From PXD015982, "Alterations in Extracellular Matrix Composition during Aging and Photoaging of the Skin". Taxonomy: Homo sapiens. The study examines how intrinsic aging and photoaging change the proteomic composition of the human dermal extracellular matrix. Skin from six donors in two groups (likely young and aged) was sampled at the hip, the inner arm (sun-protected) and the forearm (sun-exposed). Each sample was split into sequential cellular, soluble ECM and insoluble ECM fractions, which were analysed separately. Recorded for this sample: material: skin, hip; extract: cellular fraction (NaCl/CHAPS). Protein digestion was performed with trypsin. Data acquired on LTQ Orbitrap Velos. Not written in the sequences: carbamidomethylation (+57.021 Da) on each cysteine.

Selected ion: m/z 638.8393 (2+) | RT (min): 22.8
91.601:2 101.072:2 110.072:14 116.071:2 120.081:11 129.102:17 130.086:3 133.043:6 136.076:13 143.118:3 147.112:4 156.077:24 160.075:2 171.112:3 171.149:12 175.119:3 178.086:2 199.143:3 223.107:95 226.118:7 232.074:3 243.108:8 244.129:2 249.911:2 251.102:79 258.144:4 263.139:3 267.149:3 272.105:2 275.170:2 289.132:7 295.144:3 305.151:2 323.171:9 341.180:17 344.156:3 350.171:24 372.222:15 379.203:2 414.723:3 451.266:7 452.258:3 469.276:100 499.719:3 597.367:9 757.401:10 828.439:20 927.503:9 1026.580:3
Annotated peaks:
y1: 147.112
y2: 275.170
y3: 372.222
y4: 469.276
y5: 597.367
y6: 757.401
y6++: 379.203
y7: 828.439
y7++: 414.723
y8: 927.503
y9: 1026.580
b2: 251.102
b3: 350.171
y1-H2O: 129.102
y1-NH3: 130.086
y2-NH3: 258.144
y4-H2O: 451.266
a2: 223.107
internal VA-CO: 143.118
internal VA: 171.112
internal VV-CO: 171.149
internal VV: 199.143
internal PQ: 226.118
internal AC: 232.074
internal YV: 263.139
internal CK: 289.132
internal PPQ: 323.171
Q immonium: 101.072
C(cam) immonium: 133.043
Y immonium: 136.076
Putative peptide: SYVVACKPPQK
Certainty: very strong, 99%
Mods: only the fixed ones | Elemental formula: C57H93N15O16S | Calculated monoisotopic mass: 1275.6645 Da | Intensity explained: 82% | Protein: Ribonuclease 7 (RNASE7, Q9H1E1) | Position in protein: 129-139 | Species: Homo sapiens